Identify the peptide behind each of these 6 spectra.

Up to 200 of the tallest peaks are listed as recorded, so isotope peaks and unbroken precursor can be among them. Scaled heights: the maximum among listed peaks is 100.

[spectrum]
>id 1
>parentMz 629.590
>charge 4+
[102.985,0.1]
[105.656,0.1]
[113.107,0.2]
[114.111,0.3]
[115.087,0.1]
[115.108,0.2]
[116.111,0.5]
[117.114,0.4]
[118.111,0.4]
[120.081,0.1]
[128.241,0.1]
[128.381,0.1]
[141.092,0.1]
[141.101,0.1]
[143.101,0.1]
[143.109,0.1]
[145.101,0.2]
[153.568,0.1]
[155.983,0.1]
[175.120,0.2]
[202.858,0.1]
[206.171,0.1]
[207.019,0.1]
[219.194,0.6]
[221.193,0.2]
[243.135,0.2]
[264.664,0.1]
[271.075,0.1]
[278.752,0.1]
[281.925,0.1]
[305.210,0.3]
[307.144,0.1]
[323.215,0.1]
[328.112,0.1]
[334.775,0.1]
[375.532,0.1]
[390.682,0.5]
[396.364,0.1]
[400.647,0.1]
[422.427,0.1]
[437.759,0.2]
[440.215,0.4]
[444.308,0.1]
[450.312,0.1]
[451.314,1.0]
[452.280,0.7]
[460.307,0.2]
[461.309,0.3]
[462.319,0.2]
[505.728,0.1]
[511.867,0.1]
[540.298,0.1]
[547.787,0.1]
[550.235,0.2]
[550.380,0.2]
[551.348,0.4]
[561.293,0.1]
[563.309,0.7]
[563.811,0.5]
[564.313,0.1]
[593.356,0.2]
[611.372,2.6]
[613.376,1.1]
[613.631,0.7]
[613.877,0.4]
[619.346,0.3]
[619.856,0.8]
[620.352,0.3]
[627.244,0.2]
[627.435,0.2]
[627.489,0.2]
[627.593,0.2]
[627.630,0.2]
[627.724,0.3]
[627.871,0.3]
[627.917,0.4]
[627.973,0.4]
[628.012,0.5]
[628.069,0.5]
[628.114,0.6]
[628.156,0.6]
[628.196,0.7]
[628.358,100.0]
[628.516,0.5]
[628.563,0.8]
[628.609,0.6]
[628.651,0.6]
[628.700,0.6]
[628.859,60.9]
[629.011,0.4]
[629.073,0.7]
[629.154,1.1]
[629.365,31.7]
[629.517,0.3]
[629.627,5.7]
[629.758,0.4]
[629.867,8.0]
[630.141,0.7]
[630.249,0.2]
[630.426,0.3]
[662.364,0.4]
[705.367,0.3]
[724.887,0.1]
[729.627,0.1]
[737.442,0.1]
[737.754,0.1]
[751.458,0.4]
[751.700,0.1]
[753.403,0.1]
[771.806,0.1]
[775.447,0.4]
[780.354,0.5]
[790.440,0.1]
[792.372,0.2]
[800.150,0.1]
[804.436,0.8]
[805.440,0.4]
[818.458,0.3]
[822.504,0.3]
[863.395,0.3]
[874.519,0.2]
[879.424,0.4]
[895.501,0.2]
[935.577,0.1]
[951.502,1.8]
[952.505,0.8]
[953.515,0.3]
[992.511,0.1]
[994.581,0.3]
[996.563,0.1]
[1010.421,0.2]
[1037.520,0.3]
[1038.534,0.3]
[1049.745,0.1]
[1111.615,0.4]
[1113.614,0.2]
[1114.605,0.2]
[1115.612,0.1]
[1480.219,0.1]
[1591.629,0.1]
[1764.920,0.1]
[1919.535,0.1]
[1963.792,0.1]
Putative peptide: [+304.2054]-SC[+57.0215]NNVLEIDTELASNVK[+304.2054] with an M+1 precursor
Confidence: 0.90
Also possible: nothing close
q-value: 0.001
Precursor neutral mass: 2514.331 Da (M+1 peak)
Assignments: y(1) at 451.314; y(2) at 550.380; y(4) at 751.458; y(5) at 822.504; y(6) at 935.577; y(12)++ at 818.458; b(4) at 780.354; b(5) at 879.424; b(6) at 992.511; y(11)-NH3++ at 753.403; cleaved tag at 305.210; tag reporter at 113.107; tag reporter at 114.111; tag reporter at 115.108; tag reporter at 116.111; tag reporter at 117.114; tag reporter at 118.111

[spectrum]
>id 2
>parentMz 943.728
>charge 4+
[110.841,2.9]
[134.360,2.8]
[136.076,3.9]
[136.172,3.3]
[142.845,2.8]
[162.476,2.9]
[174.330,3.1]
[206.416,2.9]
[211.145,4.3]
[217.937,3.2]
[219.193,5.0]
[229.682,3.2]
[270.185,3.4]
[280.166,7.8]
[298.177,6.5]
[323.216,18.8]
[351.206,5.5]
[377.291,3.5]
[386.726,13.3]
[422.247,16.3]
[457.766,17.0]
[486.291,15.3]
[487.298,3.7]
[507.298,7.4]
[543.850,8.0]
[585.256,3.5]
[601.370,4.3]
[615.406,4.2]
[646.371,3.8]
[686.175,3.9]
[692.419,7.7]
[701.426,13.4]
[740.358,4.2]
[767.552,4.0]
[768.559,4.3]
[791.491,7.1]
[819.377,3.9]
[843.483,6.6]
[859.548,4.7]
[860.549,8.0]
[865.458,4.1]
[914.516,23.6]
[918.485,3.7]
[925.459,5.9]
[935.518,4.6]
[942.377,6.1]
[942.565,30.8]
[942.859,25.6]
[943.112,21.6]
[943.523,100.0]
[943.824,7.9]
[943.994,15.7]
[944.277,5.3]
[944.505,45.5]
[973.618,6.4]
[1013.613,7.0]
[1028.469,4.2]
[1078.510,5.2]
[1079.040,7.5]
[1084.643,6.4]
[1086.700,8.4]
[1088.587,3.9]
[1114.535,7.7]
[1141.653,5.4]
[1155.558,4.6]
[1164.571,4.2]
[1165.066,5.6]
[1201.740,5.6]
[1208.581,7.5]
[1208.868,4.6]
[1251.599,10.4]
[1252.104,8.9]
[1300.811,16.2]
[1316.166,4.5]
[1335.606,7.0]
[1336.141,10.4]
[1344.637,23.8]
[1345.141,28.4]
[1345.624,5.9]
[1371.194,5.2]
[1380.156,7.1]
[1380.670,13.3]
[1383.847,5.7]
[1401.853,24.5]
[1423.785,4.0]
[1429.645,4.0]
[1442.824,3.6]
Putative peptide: [+304.2054]-PVEAAAAVAGESSTATWTVVWTDLLTAC[+57.0215]DRYR
Confidence: 0.90
Also possible: nothing close
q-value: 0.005
Precursor neutral mass: 3770.883 Da
Cleavage: one end was not made by the enzyme
Assignments: y(17)++ at 1078.510; y(19)++ at 1164.571; y(21)++ at 1251.599; y(23)++ at 1344.637; y(24)++ at 1380.156; b(4) at 701.426; b(6) at 843.483; b(7) at 914.516; b(8) at 1013.613; b(9) at 1084.643; b(10) at 1141.653; y(19)-H2O++ at 1155.558; y(23)-H2O++ at 1335.606; y(23)-NH3++ at 1336.141; immonium Y at 136.076; y(19)++ 13C at 1165.066; y(21)++ 13C at 1252.104; y(23)++ 13C at 1345.141

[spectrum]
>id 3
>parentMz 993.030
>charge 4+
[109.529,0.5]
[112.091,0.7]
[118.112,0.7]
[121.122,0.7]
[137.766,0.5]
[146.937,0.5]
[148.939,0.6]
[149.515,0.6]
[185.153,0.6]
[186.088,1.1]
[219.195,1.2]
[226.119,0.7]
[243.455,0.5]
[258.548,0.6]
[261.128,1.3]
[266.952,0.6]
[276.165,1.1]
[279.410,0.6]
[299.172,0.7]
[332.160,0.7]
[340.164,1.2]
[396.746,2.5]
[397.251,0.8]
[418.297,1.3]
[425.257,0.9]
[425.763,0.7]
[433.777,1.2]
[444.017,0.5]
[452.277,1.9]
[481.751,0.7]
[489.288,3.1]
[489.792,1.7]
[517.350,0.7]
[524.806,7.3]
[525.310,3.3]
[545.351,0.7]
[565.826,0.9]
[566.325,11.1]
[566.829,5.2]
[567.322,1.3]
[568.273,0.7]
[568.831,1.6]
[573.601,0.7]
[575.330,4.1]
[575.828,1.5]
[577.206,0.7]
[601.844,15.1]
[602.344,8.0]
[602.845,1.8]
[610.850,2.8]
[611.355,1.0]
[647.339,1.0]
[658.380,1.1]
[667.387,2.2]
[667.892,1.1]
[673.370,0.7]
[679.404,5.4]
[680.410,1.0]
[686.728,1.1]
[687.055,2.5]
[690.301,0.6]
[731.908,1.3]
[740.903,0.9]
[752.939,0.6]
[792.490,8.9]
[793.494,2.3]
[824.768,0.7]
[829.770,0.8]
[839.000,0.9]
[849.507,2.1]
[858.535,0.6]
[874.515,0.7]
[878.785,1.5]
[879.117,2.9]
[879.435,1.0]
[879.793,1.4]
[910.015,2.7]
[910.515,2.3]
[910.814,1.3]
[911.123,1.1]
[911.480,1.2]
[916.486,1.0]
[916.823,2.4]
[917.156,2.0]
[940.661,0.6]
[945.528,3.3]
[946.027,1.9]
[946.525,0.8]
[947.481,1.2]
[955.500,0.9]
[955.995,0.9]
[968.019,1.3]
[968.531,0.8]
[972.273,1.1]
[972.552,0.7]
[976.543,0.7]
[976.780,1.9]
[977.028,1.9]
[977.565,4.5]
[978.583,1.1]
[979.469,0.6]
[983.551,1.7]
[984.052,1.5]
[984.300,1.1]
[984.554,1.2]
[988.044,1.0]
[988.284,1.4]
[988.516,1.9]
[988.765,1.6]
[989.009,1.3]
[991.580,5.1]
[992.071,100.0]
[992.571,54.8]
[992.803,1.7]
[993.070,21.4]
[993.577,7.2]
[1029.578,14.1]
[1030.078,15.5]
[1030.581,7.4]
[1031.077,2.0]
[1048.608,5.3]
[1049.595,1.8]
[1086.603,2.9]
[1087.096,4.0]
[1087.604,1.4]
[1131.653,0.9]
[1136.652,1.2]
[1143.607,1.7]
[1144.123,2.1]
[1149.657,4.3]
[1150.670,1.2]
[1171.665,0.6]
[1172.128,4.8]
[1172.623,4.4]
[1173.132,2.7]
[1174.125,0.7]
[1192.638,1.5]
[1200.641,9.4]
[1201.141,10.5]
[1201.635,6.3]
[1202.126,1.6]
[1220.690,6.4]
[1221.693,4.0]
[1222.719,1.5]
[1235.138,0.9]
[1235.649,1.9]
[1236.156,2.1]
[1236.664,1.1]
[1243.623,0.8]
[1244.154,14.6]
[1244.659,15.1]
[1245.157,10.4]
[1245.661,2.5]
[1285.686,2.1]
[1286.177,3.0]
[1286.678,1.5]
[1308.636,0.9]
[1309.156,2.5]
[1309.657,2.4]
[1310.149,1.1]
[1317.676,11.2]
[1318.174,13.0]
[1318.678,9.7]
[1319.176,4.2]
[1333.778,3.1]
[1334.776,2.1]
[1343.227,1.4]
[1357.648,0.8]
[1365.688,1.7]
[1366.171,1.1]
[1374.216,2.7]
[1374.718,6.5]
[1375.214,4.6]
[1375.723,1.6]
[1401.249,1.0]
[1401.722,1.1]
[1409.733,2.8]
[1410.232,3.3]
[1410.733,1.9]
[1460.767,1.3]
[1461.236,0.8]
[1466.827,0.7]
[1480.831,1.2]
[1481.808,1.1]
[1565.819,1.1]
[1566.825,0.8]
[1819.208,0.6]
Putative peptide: [+304.2054]-FGGLIGQATALM[+15.9949]SGGNNPAAAQEQLLGK[+304.2054]LEETR with an M+2 precursor
Confidence: 0.99
Also possible: nothing close
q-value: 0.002
Precursor neutral mass: 3968.091 Da (M+2 peak)
Assignments: y(2) at 276.165; y(5) at 647.339; y(7) at 1136.652; y(7)++ at 568.831; y(13)++ at 910.015; y(14)++ at 945.528; y(16)++ at 1029.578; y(16)+++ at 686.728; y(17)++ at 1086.603; y(18)++ at 1143.607; y(19)++ at 1172.128; y(20)++ at 1200.641; y(21)++ at 1244.154; y(21)+++ at 829.770; y(22)++ at 1317.676; y(22)+++ at 878.785; y(23)++ at 1374.216; y(23)+++ at 916.486; y(24)++ at 1409.733; b(1) at 452.277; b(3) at 566.325; b(4) at 679.404; b(5) at 792.490; b(6) at 849.507; b(7) at 977.565; b(8) at 1048.608; b(9) at 1149.657; b(10) at 1220.690; b(11) at 1333.778; b(12) at 1480.831; y(15)-NH3++ at 972.552; y(21)-H2O++ at 1235.138; y(21)-NH3++ at 1235.649; y(22)-NH3++ at 1309.156; y(23)-NH3++ at 1365.688; b(9)-H2O at 1131.653; p-H2O++++ at 988.044; p-NH3++++ at 988.284; int. GQ at 186.088; int. LM[+15.9949] at 261.128; int. IGQ at 299.172; int. PAAAQE at 568.273; tag reporter at 118.112; tag reporter at 121.122; b(4) 13C at 680.410; b(5) 13C at 793.494; y(22)+++ 13C at 879.117; y(13)++ 13C at 910.515; y(23)+++ 13C at 916.823; y(23)+++ 13C2 at 917.156; y(14)++ 13C at 946.027; y(14)++ 13C2 at 946.525; y(16)++ 13C at 1030.078; y(16)++ 13C2 at 1030.581; y(16)++ 13C3 at 1031.077; y(17)++ 13C at 1087.096; y(17)++ 13C2 at 1087.604; b(9) 13C at 1150.670; y(19)++ 13C at 1172.623; y(19)++ 13C2 at 1173.132; y(20)++ 13C at 1201.141; y(20)++ 13C2 at 1201.635; b(10) 13C at 1221.693; y(21)-NH3++ 13C at 1236.156; y(21)-NH3++ 13C2 at 1236.664; y(21)++ 13C at 1244.659; y(21)++ 13C2 at 1245.157; y(21)++ 13C3 at 1245.661; y(22)-NH3++ 13C at 1309.657; y(22)-NH3++ 13C2 at 1310.149; y(22)++ 13C at 1318.174; y(22)++ 13C2 at 1318.678; y(22)++ 13C3 at 1319.176; b(11) 13C at 1334.776; y(23)++ 13C at 1374.718; y(23)++ 13C2 at 1375.214; y(23)++ 13C3 at 1375.723; y(24)++ 13C at 1410.232; y(24)++ 13C2 at 1410.733

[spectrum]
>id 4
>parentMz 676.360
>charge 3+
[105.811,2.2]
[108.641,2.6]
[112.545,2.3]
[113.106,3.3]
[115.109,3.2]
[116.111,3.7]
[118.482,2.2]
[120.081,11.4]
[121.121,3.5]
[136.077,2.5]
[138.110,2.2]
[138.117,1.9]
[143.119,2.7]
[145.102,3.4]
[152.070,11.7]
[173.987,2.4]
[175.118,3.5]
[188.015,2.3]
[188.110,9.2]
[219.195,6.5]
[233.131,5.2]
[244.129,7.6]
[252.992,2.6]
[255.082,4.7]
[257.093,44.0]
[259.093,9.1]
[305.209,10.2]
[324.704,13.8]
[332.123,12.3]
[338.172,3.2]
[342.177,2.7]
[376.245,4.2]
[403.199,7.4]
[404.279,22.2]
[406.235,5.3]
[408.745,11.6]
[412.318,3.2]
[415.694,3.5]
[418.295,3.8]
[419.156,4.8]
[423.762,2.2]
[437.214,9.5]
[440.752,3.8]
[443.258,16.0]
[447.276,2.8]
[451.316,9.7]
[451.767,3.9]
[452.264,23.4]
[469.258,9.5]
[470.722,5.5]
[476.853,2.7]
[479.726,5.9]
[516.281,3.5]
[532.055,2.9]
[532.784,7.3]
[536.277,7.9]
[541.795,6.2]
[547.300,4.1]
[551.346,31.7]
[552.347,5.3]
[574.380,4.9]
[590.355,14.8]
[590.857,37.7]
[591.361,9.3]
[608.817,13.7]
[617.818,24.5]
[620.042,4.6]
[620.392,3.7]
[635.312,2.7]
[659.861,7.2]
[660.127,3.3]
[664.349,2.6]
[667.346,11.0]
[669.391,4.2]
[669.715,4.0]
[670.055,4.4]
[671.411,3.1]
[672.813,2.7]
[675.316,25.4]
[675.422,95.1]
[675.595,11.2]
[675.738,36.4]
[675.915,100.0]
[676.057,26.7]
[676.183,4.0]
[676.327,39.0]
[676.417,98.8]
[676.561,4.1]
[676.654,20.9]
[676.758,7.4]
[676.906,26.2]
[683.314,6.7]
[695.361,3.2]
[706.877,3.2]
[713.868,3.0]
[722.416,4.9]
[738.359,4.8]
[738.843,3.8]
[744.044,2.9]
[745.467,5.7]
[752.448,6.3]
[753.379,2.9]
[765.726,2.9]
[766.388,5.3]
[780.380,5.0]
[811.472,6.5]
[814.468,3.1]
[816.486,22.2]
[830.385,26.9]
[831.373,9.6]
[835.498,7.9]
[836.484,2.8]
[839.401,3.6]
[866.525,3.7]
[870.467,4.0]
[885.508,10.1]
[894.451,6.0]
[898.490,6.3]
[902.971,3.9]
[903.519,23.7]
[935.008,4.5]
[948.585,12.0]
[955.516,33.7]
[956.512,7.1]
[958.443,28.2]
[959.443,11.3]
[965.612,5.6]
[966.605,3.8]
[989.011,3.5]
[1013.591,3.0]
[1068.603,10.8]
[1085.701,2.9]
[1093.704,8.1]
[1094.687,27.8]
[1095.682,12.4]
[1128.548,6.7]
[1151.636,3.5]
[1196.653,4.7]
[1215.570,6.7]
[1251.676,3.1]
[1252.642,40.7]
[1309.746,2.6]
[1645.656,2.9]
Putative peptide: [+304.2054]-VFPYSGIQFM[+15.9949]VFDR with an M+1 precursor
Confidence: 0.99
Also possible: nothing close
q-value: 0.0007
Precursor neutral mass: 2026.058 Da (M+1 peak)
Assignments: y(1) at 175.118; y(3) at 437.214; y(4) at 536.277; y(5) at 683.314; y(6) at 830.385; y(6)++ at 415.694; y(7) at 958.443; y(7)++ at 479.726; y(9) at 1128.548; y(10) at 1215.570; y(12)++ at 738.359; b(1) at 404.279; b(2) at 551.346; b(4) at 811.472; b(5) at 898.490; b(6) at 955.516; b(7) at 1068.603; b(8) at 1196.653; y(6)-CH4SO at 766.388; y(7)-H2O++ at 470.722; immonium Y at 136.077; cleaved tag at 305.209; tag reporter at 113.106; tag reporter at 115.109; tag reporter at 116.111; tag reporter at 121.121; b(2) 13C at 552.347; b(6) 13C at 956.512; y(7) 13C at 959.443

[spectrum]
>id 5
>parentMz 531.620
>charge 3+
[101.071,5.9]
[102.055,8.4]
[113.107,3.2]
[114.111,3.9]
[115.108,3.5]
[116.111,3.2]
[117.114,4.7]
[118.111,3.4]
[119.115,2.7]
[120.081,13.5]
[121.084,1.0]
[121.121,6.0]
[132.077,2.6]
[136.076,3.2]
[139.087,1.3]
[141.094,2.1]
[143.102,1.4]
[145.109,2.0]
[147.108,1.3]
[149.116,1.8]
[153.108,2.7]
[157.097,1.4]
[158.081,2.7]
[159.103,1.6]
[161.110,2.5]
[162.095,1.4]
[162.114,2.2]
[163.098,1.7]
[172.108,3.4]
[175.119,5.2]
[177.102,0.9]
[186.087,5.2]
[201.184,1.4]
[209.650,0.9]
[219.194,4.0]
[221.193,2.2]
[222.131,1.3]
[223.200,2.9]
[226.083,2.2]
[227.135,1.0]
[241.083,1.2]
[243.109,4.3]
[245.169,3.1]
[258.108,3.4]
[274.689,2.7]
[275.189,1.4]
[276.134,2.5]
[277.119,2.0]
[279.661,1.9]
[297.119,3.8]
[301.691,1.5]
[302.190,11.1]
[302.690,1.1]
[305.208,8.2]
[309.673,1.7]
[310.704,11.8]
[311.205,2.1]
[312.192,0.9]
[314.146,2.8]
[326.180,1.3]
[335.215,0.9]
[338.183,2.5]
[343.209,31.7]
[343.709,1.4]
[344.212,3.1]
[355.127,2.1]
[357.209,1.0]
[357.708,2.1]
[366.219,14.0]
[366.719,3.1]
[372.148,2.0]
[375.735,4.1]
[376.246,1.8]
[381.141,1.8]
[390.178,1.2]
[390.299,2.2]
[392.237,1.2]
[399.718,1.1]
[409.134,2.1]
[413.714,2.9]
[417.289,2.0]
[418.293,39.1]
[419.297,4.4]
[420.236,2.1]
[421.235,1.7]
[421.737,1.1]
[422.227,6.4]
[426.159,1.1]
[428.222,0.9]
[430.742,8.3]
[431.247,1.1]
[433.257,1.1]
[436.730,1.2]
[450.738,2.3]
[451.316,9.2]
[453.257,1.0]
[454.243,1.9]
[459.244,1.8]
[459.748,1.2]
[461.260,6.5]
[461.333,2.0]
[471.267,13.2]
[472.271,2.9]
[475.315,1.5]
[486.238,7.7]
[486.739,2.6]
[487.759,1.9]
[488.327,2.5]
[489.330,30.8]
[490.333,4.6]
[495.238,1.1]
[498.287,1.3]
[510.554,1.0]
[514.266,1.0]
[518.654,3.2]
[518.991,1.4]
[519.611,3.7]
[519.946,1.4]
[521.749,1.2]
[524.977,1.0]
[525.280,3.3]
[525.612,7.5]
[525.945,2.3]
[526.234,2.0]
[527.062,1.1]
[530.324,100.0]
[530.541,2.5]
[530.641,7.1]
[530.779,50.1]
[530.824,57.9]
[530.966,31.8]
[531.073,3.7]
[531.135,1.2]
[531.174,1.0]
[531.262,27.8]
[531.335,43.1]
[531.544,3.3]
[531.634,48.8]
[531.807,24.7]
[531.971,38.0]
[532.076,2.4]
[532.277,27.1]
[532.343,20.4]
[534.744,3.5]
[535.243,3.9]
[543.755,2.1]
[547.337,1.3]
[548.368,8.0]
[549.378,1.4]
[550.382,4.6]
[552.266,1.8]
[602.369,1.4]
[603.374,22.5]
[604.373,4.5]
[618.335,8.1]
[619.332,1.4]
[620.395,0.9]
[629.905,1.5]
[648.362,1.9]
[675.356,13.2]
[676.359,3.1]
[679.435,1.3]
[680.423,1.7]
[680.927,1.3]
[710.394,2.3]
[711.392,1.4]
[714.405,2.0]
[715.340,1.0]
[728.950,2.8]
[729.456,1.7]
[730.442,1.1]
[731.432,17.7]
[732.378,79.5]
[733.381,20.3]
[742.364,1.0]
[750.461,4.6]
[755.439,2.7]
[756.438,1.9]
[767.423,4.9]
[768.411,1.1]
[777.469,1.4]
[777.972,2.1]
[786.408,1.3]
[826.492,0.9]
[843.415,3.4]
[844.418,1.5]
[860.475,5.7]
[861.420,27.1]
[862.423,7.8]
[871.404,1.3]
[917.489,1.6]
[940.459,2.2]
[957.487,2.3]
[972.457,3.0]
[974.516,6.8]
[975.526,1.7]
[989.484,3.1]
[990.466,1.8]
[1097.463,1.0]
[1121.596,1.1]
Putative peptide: [+304.2054]-LANQEGGFQPAR with an M+1 precursor
Confidence: 0.99
Also possible: nothing close
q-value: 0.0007
Precursor neutral mass: 1591.838 Da (M+1 peak)
Assignments: y(1) at 175.119; y(3) at 343.209; y(3)++ at 172.108; y(4) at 471.267; y(5) at 618.335; y(5)++ at 309.673; y(6) at 675.356; y(6)++ at 338.183; y(7) at 732.378; y(8) at 861.420; y(9) at 989.484; y(9)++ at 495.238; y(10)++ at 552.266; b(1) at 418.293; b(2) at 489.330; b(3) at 603.374; b(4) at 731.432; b(5) at 860.475; b(6) at 917.489; b(7) at 974.516; b(8) at 1121.596; y(3)-NH3 at 326.180; y(4)-H2O at 453.257; y(4)-NH3 at 454.243; y(7)-NH3 at 715.340; y(8)-H2O at 843.415; y(9)-NH3 at 972.457; y(9)-H2O++ at 486.238; y(10)-NH3++ at 543.755; b(4)-NH3 at 714.405; b(7)-NH3 at 957.487; a(1) at 390.299; a(2) at 461.333; p-H2O+++ at 525.280; p-NH3+++ at 525.612; int. AN at 186.087; int. NQ at 243.109; int. QE at 258.108; int. FQ at 276.134; int. ANQ at 314.146; int. NQE at 372.148; int. GGFQ at 390.178; immonium Q at 101.071; immonium E at 102.055; tag reporter at 113.107; tag reporter at 114.111; tag reporter at 115.108; tag reporter at 116.111; tag reporter at 117.114; tag reporter at 118.111; tag reporter at 119.115; tag reporter at 121.121; y(3) 13C at 344.212; b(1) 13C at 419.297; y(4) 13C at 472.271; y(9)-H2O++ 13C at 486.739; b(2) 13C at 490.333; p-NH3+++ 13C at 525.945; b(3) 13C at 604.373; y(6) 13C at 676.359; y(7) 13C at 733.381; y(8)-H2O 13C at 844.418; y(8) 13C at 862.423; b(7) 13C at 975.526

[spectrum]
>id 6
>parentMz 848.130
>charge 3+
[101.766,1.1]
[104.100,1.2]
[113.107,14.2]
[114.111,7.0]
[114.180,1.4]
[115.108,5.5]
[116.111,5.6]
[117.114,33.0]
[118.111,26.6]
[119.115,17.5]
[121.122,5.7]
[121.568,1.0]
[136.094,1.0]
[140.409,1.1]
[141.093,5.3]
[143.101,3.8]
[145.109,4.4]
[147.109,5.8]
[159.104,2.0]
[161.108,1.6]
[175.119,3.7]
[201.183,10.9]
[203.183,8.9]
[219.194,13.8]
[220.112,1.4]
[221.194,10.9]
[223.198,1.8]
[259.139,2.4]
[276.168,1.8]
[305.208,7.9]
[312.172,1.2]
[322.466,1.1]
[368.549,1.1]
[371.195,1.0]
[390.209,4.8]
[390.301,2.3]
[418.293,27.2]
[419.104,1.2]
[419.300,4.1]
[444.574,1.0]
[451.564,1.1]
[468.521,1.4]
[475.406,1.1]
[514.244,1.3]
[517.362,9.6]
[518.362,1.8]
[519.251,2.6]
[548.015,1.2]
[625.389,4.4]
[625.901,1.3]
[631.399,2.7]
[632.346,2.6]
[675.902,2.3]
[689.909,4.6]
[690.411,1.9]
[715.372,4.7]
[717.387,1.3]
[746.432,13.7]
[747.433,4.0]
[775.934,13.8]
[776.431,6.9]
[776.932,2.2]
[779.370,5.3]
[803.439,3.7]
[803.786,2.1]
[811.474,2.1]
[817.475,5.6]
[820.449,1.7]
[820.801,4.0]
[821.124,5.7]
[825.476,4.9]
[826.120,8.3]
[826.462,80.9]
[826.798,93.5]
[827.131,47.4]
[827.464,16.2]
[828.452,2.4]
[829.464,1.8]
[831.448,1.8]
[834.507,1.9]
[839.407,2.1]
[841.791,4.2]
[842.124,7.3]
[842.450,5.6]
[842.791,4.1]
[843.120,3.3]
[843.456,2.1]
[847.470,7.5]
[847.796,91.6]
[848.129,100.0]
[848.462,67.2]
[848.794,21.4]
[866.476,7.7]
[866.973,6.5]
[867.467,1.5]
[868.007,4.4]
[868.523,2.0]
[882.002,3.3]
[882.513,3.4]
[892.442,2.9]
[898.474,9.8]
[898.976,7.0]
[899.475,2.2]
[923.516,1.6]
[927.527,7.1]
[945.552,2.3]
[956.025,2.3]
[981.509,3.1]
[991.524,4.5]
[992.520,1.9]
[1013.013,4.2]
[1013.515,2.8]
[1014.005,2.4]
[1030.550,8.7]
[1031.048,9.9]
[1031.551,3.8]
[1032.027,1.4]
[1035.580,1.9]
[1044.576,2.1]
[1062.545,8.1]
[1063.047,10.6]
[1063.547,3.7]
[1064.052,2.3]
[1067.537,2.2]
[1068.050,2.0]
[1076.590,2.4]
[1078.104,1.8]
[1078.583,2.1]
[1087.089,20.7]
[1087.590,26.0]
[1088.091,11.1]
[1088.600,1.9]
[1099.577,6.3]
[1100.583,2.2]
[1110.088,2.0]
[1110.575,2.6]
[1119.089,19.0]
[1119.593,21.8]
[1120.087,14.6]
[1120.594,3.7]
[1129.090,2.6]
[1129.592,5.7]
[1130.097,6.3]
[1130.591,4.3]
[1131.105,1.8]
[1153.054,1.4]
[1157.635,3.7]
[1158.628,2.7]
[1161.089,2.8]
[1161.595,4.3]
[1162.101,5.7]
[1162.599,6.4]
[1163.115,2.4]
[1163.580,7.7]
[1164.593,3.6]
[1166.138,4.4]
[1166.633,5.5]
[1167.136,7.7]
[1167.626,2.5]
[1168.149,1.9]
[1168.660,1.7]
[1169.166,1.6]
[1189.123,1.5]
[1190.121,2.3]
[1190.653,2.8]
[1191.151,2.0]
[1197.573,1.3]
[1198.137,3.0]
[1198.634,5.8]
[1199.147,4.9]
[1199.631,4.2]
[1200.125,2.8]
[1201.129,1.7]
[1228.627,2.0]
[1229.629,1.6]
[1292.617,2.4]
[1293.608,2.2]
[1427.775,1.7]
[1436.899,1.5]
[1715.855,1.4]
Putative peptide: [+304.2054]-IVNDAK[+304.2054]EGDVIM[+15.9949]LENTR with an M+1 precursor
Confidence: 0.99
Also possible: nothing close
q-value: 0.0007
Precursor neutral mass: 2541.368 Da (M+1 peak)
Assignments: y(1) at 175.119; y(2) at 276.168; y(3) at 390.209; y(4) at 519.251; y(5) at 632.346; y(6) at 779.370; y(7) at 892.442; y(8) at 991.524; y(10) at 1163.580; y(11) at 1292.617; y(13)++ at 898.474; y(15)++ at 1013.013; y(16)++ at 1062.545; b(1) at 418.293; b(2) at 517.362; b(3) at 631.399; b(4) at 746.432; b(5) at 817.475; b(6)++ at 625.389; b(7)++ at 689.909; b(9)++ at 775.934; b(10)++ at 825.476; b(11)++ at 882.002; b(14)++ at 1076.590; y(2)-NH3 at 259.139; y(6)-CH4SO at 715.372; y(7)-CH4SO at 828.452; y(8)-CH4SO at 927.527; y(10)-CH4SO at 1099.577; y(13)-CH4SO++ at 866.476; y(16)-CH4SO++ at 1030.550; a(1) at 390.301; p-CH4SO+++ at 826.462; p-H2O+++ at 841.791; p-NH3+++ at 842.124; p+++ at 847.796; int. AK[+304.2054]EG at 690.411; tag reporter at 113.107; tag reporter at 114.111; tag reporter at 115.108; tag reporter at 116.111; tag reporter at 117.114; tag reporter at 118.111; tag reporter at 119.115; tag reporter at 121.122; b(1) 13C at 419.300; b(2) 13C at 518.362; b(4) 13C at 747.433; b(9)++ 13C at 776.431; b(9)++ 13C2 at 776.932; p-CH4SO+++ 13C at 826.798; p-CH4SO+++ 13C2 at 827.131; p-CH4SO+++ 13C3 at 827.464; p+++ 13C at 848.129; p+++ 13C2 at 848.462; p+++ 13C3 at 848.794; y(13)-CH4SO++ 13C at 866.973; y(13)-CH4SO++ 13C2 at 867.467; y(13)++ 13C at 898.976; y(13)++ 13C2 at 899.475; y(8) 13C at 992.520; y(15)++ 13C at 1013.515; y(16)-CH4SO++ 13C at 1031.048; y(16)-CH4SO++ 13C2 at 1031.551; y(16)++ 13C at 1063.047; y(16)++ 13C2 at 1063.547; y(16)++ 13C3 at 1064.052; y(10)-CH4SO 13C at 1100.583; y(10) 13C at 1164.593

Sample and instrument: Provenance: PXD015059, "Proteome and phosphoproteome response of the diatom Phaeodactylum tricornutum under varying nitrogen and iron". The sample was sourced from Phaeodactylum tricornutum. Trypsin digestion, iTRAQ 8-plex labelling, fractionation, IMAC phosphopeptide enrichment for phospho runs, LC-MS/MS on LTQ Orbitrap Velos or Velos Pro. The enzyme used for digestion was trypsin. For these measurements the instrument was LTQ Orbitrap Velos.